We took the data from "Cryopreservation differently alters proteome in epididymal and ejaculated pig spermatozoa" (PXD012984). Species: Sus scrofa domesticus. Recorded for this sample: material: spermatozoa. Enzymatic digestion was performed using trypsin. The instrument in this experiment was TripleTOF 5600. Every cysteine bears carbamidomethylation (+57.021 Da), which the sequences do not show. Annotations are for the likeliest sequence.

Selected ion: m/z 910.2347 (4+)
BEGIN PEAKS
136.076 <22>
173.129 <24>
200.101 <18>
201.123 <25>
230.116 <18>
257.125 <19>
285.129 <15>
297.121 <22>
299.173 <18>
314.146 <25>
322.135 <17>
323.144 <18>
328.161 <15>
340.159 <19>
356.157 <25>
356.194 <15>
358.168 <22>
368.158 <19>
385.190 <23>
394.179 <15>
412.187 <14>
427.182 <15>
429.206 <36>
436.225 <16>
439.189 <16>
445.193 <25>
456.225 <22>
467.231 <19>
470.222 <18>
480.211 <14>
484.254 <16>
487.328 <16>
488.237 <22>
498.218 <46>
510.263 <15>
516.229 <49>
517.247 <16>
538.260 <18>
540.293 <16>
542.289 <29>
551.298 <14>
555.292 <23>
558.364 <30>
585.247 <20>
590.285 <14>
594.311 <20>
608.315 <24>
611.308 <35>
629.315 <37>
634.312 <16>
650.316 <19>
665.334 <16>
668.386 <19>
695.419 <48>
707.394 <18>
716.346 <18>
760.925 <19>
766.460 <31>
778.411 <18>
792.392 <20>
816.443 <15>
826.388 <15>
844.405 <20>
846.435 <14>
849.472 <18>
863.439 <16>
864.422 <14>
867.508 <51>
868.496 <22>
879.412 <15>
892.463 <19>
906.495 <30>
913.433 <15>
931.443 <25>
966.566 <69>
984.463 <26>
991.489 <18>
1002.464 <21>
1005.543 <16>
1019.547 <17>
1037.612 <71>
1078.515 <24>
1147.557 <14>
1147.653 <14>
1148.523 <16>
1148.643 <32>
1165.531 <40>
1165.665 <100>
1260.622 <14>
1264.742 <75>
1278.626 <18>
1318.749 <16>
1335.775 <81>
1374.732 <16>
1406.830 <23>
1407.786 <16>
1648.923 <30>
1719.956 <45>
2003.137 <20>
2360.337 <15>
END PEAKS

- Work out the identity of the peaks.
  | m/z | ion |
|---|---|
| 487.33 | y4 |
| 558.36 | y5 +A |
| 695.42 | y6 +H |
| 766.46 | y7 +A |
| 867.51 | y8 +T |
| 966.57 | y9 +V |
| 1037.61 | y10 +A |
| 1165.67 | y11 +Q |
| 1264.74 | y12 +V |
| 1335.78 | y13 +A |
| 668.39 | y13++ |
| 1406.83 | y14 +A |
| 760.93 | y15++ +N |
| 1648.92 | y16 +Q |
| 1719.96 | y17 +A |
| 2003.14 | y20 +AIV |
| 2360.34 | y23 +TQQ |
| 1318.75 | y25++ +YI |
| 201.12 | b2 +SL |
| 445.19 | b4 +ED |
| 516.23 | b5 +A |
| 629.32 | b6 +L |
| 716.35 | b7 +S |
| 844.41 | b8 +Q |
| 931.44 | b9 +S |
| 1002.46 | b10 +A |
| 1165.53 | b11 +Y |
| 1278.63 | b12 +I |
| 1147.65 | y11-H2O |
| 1148.64 | y11-NH3 |
| 816.44 | y16-NH3++ |
| 427.18 | b4-H2O |
| 498.22 | b5-H2O |
| 611.31 | b6-H2O |
| 826.39 | b8-H2O |
| 913.43 | b9-H2O |
| 984.46 | b10-H2O |
| 1148.52 | b11-NH3 |
| 1260.62 | b12-H2O |
| 173.13 | a2 |
| 488.24 | a5 |
| 200.10 | internal QA |
| 230.12 | internal TQ |
| 257.13 | internal QQ |
| 299.17 | internal VAQ |
| 314.15 | internal AQN |
| 328.16 | internal QQA |
| 356.19 | internal NAAV |
| 429.21 | internal TQQA |
| 136.08 | imm. Y |

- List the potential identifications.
  SLEDALSQSAYITQQAIVAQNAAVQAVTAHANILK [very high, 99%]

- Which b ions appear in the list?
  b2, b4, b5, b6, b7, b8, b9, b10, b11 and b12.